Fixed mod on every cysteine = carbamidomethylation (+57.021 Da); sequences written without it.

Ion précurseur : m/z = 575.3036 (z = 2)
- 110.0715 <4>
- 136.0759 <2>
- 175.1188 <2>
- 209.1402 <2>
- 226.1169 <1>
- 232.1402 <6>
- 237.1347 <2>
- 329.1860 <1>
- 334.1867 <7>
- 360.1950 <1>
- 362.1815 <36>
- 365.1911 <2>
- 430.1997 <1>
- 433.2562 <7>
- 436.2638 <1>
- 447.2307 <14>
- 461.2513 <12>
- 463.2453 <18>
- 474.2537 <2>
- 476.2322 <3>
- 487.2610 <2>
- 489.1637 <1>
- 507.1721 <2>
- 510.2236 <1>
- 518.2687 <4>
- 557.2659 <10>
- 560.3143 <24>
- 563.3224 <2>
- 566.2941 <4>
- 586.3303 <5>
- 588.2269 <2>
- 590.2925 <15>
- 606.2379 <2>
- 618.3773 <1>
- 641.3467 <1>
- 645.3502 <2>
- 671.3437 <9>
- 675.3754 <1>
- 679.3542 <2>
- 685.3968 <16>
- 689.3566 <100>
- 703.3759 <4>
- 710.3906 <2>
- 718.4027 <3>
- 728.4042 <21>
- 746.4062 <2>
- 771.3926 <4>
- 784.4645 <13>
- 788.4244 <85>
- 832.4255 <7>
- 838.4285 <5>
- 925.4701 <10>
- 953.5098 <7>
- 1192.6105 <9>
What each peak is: 175.1188 is y1+; 232.1402 is y2+; 360.1950 is y3+; 447.2307 is y4+; 560.3143 is y5+; 689.3566 is y6+; 788.4244 is y7+; 463.2453 is y8++; 362.1815 is b3+; 461.2513 is b4+; 590.2925 is b5+; 703.3759 is b6+; 430.1997 is y4-NH3+; 671.3437 is y6-H2O+; 771.3926 is y7-NH3+; 334.1867 is a3+; 433.2562 is a4+; 566.2941 is prec-H2O++; 209.1402 is int HV-CO; 237.1347 is int HV; 110.0715 is Imm-H
Match: [Gln->pyro-Glu]-QIHVEISQGR
Posterior probability: 0.99
PTMs: cyclisation to pyroglutamate on the N-terminus
Formula: C49H80N16O16
Precursor error: -1.0 ppm
Share of listed intensity explained: 71%
Bonds covered: 8 of 9
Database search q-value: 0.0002
Protein match: RRM domain-containing protein (PPAR00522_LOCUS21286, A0A7S0VK70)
Position in protein: 215-224
Neutral mass: 1148.593 Da

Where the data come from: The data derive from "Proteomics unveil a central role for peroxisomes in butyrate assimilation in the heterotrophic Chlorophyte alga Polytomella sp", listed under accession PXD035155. Sample source (organism): Polytomella sp. SAG 198.80. Conditions of this sample: strain: SAG 198.80; material: cells; medium: HBP medium with butyrate (1 gC/L); time: exponential growth phase. Proteins were proteolysed with trypsin. Instrument used: Q Exactive HF.